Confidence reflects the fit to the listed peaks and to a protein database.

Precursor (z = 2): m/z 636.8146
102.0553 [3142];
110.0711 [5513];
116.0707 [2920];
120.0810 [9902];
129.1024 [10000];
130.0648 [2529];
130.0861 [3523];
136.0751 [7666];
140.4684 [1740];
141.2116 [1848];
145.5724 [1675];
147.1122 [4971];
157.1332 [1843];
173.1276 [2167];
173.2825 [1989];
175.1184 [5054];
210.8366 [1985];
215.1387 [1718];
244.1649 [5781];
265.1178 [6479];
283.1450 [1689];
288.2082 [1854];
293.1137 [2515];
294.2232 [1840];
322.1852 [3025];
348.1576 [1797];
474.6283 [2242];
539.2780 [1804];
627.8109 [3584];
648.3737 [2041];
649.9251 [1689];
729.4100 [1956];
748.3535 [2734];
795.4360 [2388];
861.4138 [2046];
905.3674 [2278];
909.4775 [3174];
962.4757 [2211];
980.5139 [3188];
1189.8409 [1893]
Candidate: EYANFFEKPK
Confidence: very strong, 99%
Alternatives: none in contention
Chemical formula: C61H85N13O17 | Precursor error: -3.1 ppm | Share of listed intensity explained: 53% | Bond coverage: 6 of 9 | Order not fixed by the main ion series: E1-Y2, F6-K8
Fragment ions:
102.0553	a1
120.0810	Imm-F
129.1024	y1-H2O
130.0861	y1-NH3
136.0751	Imm-Y
147.1122	y1
244.1649	y2
265.1178	a2
293.1137	b2
627.8109	precursor-H2O++
648.3737	y5
795.4360	y6
909.4775	y7
980.5139	y8

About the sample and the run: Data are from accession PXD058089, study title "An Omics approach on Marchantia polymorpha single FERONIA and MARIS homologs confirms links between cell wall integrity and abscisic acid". Sampled organism(s): Marchantia polymorpha. Recorded for this sample: run type: fraction series; material: thallus with rhizoids; pooled conditions: Tak-1, Tak-2, Mpfer-1, Mpmri-1; extract: strong cation exchange fractionation; fraction: SCX fraction 8. The digesting enzyme was trypsin. Spectra from Q Exactive Plus, fragmentation method HCD.